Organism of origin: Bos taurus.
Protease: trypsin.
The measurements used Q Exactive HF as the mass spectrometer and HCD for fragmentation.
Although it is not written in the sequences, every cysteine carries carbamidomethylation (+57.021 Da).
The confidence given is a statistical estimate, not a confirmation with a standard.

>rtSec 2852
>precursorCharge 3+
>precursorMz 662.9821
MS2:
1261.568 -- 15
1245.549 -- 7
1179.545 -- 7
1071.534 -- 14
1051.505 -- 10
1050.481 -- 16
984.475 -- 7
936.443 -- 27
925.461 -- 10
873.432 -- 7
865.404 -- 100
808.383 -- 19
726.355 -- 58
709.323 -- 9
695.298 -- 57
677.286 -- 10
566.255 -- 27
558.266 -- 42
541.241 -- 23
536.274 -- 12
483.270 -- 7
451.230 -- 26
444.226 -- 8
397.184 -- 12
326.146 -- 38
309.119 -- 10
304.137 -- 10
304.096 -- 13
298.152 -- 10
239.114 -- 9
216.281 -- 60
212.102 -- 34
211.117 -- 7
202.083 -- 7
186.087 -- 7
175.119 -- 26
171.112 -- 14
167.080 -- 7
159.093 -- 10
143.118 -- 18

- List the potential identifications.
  {"KWENPAPNNAGLEDFER": "99%"}

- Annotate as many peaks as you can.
  865.404 is y7, 726.355 is b6, 695.298 is y5, 558.266 is b4, 326.146 is PNN internal, 212.102 is NP internal, 566.255 is y4, 936.443 is y8, 175.119 is y1, 451.230 is y3, 541.241 is b4-NH3, 808.383 is y6, 143.118 is GL-CO internal, 1050.481 is y9, 1261.568 is y11, 171.112 is GL internal, 397.184 is APNN internal, 1051.505 is b9, 298.152 is b2-NH3, 159.093 is immonium W, 677.286 is y5-H2O, 709.323 is b6-NH3, 444.226 is b3, 1179.545 is b11, 186.087 is NA internal

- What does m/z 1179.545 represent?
  m/z 1179.545 is b11: the first 11 residues (KWENPAPNNAG), charge 1+.

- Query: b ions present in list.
  b3, b4, b6, b9 and b11.

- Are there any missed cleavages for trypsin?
  Yes; the enzyme missed 1, after K1.